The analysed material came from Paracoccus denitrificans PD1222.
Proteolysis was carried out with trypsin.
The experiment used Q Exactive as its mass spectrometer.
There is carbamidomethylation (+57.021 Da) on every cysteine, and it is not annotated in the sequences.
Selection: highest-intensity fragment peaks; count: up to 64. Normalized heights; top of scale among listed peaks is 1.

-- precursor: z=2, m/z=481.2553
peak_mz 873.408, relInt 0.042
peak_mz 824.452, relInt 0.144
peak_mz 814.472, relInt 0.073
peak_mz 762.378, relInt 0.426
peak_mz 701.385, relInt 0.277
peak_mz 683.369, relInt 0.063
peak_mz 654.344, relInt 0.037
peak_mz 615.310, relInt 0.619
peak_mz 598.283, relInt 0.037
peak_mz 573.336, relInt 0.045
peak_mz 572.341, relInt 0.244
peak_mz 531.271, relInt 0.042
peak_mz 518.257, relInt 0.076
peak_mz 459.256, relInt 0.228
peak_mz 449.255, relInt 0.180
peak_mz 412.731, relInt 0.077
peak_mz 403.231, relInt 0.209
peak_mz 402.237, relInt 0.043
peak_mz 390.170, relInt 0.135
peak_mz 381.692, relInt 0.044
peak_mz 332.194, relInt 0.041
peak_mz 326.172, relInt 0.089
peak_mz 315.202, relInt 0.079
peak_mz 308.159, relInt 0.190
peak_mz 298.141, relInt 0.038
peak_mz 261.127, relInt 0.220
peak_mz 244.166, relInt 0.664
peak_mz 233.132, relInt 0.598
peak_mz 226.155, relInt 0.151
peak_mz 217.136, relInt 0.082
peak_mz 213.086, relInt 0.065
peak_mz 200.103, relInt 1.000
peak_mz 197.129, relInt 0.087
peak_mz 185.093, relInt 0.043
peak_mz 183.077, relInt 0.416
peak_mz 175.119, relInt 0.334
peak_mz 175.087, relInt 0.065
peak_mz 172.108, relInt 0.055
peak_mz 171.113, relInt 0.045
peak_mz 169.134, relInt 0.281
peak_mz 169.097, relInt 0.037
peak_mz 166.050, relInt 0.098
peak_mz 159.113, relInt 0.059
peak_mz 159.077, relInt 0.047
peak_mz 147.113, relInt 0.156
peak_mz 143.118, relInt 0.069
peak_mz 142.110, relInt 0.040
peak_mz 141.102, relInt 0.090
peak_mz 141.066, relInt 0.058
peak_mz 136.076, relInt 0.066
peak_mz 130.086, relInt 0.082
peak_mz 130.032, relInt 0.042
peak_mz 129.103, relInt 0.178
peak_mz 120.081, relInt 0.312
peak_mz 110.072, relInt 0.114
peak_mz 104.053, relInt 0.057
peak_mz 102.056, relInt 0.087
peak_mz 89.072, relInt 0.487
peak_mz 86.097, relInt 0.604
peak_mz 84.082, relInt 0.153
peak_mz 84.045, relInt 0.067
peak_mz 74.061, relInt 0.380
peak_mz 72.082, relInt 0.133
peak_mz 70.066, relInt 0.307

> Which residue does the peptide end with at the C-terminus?
It is lysine (K).

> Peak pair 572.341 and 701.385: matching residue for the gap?
The gap is 129.044, which matches glutamate (E), residue mass 129.043.

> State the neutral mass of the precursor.
Neutral mass: 960.496 Da; formula: (m/z − 1.00728) × 2.

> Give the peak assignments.
y1 = 147.113; y2 = 244.166; y3 = 315.202; y4 = 402.237; y5 = 459.256; y6 = 572.341; y7 = 701.385; y8 = 814.472; b2 = 261.127; b3 = 390.170; y1-H2O = 129.103; y1-NH3 = 130.086; y2-H2O = 226.155; y7-H2O = 683.369; b2-CH4SO = 197.129; b3-CH4SO = 326.172; b7-CH4SO = 654.344; a2 = 233.132; precursor-CH4SO++ = 449.255; imm. P = 70.066; imm. E-H2O = 84.045; imm. K-NH3 = 84.082; imm. L/I = 86.097; imm. E = 102.056; imm. M = 104.053

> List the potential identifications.
M[+15.9949]LELGSAPK, high
Probable second peptide in the scan: AQFPDIDR (2+, m/z 481.24): y1 = 175.119; b2 = 200.103; y3 = 403.231; y4 = 518.257; y5 = 615.310; y6 = 762.378